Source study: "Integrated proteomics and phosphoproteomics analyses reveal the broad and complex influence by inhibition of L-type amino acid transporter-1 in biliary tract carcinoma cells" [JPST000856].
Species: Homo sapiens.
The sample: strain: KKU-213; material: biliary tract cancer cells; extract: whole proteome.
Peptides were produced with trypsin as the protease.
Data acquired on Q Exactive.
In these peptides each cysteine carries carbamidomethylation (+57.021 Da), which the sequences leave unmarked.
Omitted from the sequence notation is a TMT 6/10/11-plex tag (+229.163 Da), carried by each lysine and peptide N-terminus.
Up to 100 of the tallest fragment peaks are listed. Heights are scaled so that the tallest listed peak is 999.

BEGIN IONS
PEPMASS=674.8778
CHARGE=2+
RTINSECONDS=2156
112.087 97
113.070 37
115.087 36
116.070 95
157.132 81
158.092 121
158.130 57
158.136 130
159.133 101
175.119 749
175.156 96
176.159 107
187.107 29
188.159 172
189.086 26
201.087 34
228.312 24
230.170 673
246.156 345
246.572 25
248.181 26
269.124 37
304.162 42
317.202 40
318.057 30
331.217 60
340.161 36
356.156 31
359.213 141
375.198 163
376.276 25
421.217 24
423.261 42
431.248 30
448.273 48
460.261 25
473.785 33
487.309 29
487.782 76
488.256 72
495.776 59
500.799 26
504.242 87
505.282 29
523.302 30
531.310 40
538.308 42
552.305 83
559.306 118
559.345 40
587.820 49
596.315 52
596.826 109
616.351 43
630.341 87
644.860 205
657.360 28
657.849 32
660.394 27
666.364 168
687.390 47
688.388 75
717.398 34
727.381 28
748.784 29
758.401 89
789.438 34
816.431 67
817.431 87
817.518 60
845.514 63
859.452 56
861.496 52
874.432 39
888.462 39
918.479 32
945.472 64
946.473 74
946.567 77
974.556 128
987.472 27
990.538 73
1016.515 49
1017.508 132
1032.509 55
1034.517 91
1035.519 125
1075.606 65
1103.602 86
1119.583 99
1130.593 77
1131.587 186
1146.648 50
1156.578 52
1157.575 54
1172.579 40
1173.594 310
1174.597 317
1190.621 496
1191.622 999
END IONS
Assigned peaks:
175.119 → y1 +R
246.156 → y2 +A
375.198 → y3 +E
504.242 → y4 +E
861.496 → y5 +K
431.248 → y5(2+)
990.538 → y6 +E
495.776 → y6(2+)
359.213 → b1 +E
488.256 → b2 +E
845.514 → b3 +K
974.556 → b4 +E
487.782 → b4(2+)
1103.602 → b5 +E
552.305 → b5(2+)
587.820 → b6(2+) +A
158.092 → y1-17
331.217 → a1
460.261 → a2
817.518 → a3
946.567 → a4
1075.606 → a5
666.364 → prec-17(2+)
616.351 → EKE internal
687.390 → KEEA internal
112.087 → immonium R-17
230.170 → cleaved tag
Peptide call: EEKEEAR (near certain, 99%)
PTMs: only the fixed ones; Calculated mass: 1347.7400 Da; Mass error: +0.8 ppm; Backbone bonds with an ion: 6 of 6; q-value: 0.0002